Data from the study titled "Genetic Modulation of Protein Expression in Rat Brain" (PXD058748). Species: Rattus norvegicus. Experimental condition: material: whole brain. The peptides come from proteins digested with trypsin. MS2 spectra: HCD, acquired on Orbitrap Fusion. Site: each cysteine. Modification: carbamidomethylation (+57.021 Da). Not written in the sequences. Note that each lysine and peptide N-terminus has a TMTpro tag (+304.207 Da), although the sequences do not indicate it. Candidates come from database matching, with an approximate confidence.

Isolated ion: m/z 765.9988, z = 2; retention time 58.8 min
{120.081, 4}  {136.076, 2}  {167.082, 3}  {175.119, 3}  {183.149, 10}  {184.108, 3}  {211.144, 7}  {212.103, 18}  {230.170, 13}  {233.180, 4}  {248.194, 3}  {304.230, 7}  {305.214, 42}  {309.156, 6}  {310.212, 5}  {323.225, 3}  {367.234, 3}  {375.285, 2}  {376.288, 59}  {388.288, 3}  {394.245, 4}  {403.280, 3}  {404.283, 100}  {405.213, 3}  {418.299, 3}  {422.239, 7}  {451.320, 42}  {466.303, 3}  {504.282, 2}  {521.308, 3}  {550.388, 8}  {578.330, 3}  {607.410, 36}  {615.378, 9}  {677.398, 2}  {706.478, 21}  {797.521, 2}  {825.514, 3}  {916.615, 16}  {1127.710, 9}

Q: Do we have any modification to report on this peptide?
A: No, there is none to report.

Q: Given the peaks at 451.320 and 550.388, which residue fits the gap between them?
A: For a gap of 99.068, the match is valine (V), with residue mass 99.068.

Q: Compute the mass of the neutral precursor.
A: Using (m/z − 1.00728) × 2, the mass is 1529.983 Da.

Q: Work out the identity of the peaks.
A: y1 +K = 451.320, y2 +V = 550.388, y3 +G = 607.410, y4 +V = 706.478, y6 +PI = 916.615, y8 +PN = 1127.710, b1 +V = 404.283, b3 +PN = 615.378, b5 +PI = 825.514, a1 = 376.288, a5 = 797.521, int. PI-CO = 183.149, int. PN-CO = 184.108, int. PI = 211.144, int. PN = 212.103, int. PNP = 309.156, int. PIV = 310.212, int. PIVG = 367.234, int. PNPI = 422.239, int. PIVGV = 466.303, int. PNPIV = 521.308, int. PNPIVG = 578.330, intact tag = 305.214

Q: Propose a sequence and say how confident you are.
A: VPNPIVGVK (0.99)

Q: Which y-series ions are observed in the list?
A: y1, y2, y3, y4, y6 and y8.

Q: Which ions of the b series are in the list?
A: b1, b3 and b5.

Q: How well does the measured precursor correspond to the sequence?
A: The m/z should be 765.9968 in theory, so the error is +2.6 ppm.

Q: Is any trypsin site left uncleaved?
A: No missed cleavages.